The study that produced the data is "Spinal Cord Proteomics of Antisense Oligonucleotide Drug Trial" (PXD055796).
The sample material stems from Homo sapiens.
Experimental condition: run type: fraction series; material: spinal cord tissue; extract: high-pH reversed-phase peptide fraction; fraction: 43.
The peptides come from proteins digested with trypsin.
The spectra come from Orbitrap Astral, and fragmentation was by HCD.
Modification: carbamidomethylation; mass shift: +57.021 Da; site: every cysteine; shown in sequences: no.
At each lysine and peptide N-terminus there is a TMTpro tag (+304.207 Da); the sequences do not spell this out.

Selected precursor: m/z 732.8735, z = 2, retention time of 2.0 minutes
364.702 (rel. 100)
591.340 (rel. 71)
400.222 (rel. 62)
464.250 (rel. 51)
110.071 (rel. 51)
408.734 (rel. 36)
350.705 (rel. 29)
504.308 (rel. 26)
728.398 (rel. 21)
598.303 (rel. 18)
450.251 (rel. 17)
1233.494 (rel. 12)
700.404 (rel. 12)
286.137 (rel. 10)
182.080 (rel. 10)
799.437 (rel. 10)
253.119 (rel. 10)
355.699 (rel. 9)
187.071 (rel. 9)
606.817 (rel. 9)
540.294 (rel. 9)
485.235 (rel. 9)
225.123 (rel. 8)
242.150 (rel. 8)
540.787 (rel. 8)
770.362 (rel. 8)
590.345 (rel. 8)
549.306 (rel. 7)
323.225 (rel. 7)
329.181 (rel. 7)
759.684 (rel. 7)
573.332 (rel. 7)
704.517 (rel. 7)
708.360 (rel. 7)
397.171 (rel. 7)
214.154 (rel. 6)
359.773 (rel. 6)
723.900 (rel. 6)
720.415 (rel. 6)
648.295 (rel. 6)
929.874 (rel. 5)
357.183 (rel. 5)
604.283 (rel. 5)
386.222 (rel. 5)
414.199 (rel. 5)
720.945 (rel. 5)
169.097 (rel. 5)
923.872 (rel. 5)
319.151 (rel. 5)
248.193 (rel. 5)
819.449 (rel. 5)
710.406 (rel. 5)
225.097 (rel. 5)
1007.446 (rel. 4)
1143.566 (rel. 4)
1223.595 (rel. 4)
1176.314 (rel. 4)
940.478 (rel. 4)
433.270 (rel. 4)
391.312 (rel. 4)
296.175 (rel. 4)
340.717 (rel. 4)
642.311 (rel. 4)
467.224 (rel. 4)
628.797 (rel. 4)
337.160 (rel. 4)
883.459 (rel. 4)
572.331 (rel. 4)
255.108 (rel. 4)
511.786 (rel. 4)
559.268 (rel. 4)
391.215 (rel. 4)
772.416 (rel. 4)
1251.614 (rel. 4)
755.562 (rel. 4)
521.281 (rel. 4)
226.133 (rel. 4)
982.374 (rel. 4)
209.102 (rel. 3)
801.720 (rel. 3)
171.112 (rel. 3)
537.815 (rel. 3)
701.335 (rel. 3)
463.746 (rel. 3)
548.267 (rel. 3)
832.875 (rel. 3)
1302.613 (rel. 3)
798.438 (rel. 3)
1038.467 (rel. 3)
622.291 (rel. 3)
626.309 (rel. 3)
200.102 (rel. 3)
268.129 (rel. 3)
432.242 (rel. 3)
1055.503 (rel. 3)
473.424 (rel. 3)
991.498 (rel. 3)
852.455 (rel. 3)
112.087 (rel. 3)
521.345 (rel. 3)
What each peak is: 110.071 -> imm. H, 171.112 -> internal LG, 182.080 -> y(1), 187.071 -> internal DA, 200.102 -> internal AQ, 209.102 -> internal HA, 214.154 -> internal QL-28, 225.097 -> internal SH, 242.150 -> internal QL, 253.119 -> y(2), 286.137 -> internal LGD, 337.160 -> internal HAQ, 391.215 -> b(5)-18^2+, 400.222 -> b(5)^2+, 414.199 -> internal QLGD, 433.270 -> b(1), 464.250 -> b(6)^2+, 504.308 -> b(2), 511.786 -> b(7)-18^2+, 540.294 -> b(8)-18^2+, 540.787 -> b(8)-17^2+, 549.306 -> b(8)^2+, 573.332 -> b(3)-18, 591.340 -> b(3), 598.303 -> b(9)-17^2+, 606.817 -> b(9)^2+, 648.295 -> y(6)-18, 700.404 -> a(4), 728.398 -> b(4), 799.437 -> b(5)
Rank 1: QASHAQLGDAY, secure, 99%
Elemental formula: C57[13C]7H98N16[15N]2O21; Monoisotopic mass: 1463.7329 Da; Bonds covered: 9 of 10; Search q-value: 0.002; Protein match: Neurofilament medium polypeptide (NEFM, P07197); Precursor neutral mass: 1463.732 Da; Termini: one end was not made by the enzyme; Residues the ladder does not order: L7-G8